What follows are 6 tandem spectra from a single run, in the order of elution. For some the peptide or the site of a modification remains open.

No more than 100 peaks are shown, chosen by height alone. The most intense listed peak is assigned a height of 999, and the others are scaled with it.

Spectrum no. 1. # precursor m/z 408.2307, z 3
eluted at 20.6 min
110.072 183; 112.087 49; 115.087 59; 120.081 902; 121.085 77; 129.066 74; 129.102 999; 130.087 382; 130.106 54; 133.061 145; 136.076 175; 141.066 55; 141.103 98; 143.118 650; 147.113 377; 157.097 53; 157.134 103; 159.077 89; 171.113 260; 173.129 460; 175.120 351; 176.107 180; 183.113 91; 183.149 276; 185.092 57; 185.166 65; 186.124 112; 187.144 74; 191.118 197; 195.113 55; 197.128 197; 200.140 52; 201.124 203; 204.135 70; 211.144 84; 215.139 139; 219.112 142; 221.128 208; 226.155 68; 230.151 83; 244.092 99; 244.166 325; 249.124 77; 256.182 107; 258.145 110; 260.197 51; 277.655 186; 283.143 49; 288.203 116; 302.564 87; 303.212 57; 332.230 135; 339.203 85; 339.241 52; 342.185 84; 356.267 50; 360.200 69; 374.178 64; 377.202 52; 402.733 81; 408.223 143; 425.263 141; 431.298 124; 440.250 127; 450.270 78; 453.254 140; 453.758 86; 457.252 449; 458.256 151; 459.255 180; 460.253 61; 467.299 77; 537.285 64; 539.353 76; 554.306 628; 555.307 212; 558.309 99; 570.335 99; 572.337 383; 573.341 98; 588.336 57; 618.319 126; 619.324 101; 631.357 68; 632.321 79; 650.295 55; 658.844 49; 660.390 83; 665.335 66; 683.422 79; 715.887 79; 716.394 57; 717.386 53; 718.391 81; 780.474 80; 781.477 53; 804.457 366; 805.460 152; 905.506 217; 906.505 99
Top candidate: unassigned

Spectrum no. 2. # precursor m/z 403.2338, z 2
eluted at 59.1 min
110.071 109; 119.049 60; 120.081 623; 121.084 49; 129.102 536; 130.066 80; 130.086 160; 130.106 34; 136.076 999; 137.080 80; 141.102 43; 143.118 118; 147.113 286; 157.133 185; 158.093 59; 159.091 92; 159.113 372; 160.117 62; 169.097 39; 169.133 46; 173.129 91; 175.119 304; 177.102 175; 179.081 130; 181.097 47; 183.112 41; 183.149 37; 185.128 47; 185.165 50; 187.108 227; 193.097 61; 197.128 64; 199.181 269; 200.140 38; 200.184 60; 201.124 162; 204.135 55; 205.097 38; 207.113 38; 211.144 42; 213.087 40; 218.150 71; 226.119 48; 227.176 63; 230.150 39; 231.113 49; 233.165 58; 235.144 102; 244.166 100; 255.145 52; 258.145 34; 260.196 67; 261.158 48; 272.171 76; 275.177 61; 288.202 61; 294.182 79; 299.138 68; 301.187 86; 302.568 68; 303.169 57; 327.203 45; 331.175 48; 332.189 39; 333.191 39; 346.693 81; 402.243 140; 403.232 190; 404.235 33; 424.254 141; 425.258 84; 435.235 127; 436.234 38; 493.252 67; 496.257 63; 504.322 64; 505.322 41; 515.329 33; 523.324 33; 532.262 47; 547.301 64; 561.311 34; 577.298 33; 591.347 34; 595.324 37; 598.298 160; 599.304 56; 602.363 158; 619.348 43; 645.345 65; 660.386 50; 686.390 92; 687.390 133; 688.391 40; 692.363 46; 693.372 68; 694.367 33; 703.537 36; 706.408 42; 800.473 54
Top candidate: not identified

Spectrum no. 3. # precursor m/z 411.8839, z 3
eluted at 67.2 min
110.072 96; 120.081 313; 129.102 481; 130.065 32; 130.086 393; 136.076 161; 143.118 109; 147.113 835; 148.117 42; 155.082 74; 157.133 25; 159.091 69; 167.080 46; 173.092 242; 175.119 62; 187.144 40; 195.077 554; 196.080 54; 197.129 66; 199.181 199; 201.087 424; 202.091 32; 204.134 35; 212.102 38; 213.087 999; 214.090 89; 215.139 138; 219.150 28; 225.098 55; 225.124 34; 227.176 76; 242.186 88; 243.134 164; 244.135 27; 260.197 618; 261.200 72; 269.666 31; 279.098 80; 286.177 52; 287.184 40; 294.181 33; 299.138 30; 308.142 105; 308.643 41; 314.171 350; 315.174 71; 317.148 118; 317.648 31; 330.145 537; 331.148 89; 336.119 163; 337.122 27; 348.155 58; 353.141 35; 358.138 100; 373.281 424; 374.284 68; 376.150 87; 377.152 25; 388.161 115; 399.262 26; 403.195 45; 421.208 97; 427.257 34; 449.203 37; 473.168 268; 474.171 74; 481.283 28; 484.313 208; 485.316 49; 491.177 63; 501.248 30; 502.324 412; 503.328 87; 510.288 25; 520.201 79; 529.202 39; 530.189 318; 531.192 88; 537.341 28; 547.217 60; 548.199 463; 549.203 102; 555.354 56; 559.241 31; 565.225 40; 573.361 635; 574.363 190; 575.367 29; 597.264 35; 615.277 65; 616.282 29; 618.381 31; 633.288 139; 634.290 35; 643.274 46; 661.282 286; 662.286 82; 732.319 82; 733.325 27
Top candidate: EGEFTPEALLK
Estimated confidence: 25%
Other possibilities: EGEFTPAELLK - 15%; none of these - 60%
These differ by one swap of neighbours.
Peak annotations for the first candidate: 147.11 y1, 573.36 y5, 260.20 y2, 129.10 y1-H2O, 373.28 y3, 130.09 y1-NH3, 314.17 internal EAL, 120.08 imm. F, 661.28 b6, 574.36 y5 isotope, 633.29 a6, 242.19 y2-H2O, 662.29 b6 isotope, 261.20 y2 isotope, 315.17 internal EAL isotope, 374.28 y3 isotope, 555.35 y5-H2O, 643.27 b6-H2O, 148.12 y1 isotope, 287.18 y5++, 187.14 y3++, 634.29 a6 isotope, 427.26 internal EALL, 575.37 y5 2nd isotope

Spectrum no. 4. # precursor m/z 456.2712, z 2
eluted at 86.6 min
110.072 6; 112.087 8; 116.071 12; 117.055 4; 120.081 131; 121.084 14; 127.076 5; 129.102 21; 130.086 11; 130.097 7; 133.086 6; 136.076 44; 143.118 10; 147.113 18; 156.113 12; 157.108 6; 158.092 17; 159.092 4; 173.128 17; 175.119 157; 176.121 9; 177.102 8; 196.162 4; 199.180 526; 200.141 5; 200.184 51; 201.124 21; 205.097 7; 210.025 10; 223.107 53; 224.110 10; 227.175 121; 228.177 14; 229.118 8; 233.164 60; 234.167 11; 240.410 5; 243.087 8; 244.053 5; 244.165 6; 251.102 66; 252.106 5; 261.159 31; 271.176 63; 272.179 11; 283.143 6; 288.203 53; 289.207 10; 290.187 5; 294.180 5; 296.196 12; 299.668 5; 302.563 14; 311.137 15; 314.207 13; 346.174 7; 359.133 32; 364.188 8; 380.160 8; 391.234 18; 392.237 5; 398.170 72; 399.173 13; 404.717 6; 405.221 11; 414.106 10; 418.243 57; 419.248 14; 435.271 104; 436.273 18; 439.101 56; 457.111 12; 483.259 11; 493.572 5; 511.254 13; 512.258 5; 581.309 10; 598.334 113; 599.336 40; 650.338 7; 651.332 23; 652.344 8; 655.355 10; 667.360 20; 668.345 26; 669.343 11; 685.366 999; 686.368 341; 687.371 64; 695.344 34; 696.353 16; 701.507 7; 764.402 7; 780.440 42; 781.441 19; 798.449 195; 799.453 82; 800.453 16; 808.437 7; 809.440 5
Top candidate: LLSYFIR
Estimated confidence: 95%
Peak annotations: 685.37 y5, 199.18 a2, 686.37 y5 isotope, 798.45 y6, 175.12 y1, 120.08 imm. F, 227.18 b2, 598.33 y4, 435.27 y3, 799.45 y6 isotope, 398.17 internal SYF, 251.10 internal SY, 687.37 y5 2nd isotope, 271.18 y2-NH3, 233.16 internal FI-CO, 418.24 y3-NH3, 288.20 y2, 223.11 internal SY-CO, 200.18 a2 isotope, 136.08 imm. Y, 780.44 y6-H2O, 599.34 y4 isotope, 261.16 internal FI, 668.35 y5-NH3, 201.12 internal LS, 667.36 y5-H2O, 781.44 y6-H2O isotope, 436.27 y3 isotope, 173.13 internal LS-CO, 158.09 y1-NH3, 800.45 y6 2nd isotope, 311.14 internal YF, 121.08 imm. F isotope, 228.18 b2 isotope, 419.25 y3-NH3 isotope, 314.21 b3, 399.17 internal SYF isotope, 511.25 internal LSYF, 296.20 b3-H2O, 234.17 internal FI-CO isotope, 272.18 y2-NH3 isotope, 669.34 y5-NH3 isotope, 289.21 y2 isotope, 224.11 internal SY-CO isotope, 581.31 y4-NH3, 176.12 y1 isotope, 112.09 imm. R-NH3, 364.19 internal LSY, 380.16 internal SYF-H2O, 346.17 internal LSY-H2O, 283.14 internal YF-CO, 157.11 y1-H2O, 512.26 internal LSYF isotope, 299.67 y4++, 252.11 internal SY isotope

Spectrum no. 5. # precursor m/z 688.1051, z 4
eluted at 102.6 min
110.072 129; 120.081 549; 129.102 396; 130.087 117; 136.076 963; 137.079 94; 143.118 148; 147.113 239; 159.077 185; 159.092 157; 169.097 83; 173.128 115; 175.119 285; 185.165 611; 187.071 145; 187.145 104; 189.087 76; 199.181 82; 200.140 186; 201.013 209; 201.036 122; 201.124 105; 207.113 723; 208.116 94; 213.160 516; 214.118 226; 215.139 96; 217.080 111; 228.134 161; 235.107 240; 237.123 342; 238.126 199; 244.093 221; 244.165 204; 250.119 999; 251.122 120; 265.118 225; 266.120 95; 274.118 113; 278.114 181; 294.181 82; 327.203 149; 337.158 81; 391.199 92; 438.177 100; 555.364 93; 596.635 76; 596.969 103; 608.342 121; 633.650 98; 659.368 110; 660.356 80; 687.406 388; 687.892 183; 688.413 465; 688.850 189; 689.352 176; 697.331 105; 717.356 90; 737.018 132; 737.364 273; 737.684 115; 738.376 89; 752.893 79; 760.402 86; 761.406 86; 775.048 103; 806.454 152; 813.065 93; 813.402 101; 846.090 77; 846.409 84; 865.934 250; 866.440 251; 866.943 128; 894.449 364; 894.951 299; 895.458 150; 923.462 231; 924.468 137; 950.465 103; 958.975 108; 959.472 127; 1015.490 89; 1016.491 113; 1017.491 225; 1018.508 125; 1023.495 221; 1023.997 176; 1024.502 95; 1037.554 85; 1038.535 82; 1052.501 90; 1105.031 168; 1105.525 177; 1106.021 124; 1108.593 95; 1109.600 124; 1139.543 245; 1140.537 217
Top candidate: no peptide assigned

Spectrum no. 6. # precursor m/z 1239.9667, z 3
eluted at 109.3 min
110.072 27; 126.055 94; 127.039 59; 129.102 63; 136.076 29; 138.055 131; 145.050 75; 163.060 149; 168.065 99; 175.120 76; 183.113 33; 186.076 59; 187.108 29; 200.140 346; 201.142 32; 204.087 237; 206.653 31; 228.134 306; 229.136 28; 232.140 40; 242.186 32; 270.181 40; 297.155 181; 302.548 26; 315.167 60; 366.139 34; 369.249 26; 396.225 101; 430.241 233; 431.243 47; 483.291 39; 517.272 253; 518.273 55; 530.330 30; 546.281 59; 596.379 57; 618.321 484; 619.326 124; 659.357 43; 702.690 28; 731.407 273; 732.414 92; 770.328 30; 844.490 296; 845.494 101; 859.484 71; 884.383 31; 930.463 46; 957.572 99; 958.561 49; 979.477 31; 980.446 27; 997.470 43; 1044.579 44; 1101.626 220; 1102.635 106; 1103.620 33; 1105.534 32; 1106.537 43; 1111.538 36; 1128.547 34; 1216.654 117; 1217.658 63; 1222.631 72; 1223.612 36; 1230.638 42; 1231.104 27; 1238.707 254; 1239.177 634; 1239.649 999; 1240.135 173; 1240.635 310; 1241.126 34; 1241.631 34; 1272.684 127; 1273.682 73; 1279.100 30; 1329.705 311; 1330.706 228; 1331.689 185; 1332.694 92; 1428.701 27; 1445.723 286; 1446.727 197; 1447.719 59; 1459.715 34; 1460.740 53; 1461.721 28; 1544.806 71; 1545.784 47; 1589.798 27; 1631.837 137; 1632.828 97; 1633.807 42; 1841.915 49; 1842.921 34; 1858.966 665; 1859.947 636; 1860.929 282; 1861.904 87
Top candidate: no reliable match

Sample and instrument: Species sampled: Tenebrio molitor. Gonad proteins digested to peptides; EASY-nLC 1200 with C18 trap and 15 cm analytical column, 120-min gradient, Q Exactive HF, data-dependent acquisition. Protein digestion was performed with trypsin. Instrument used: Q Exactive HF. Fragmentation used: HCD.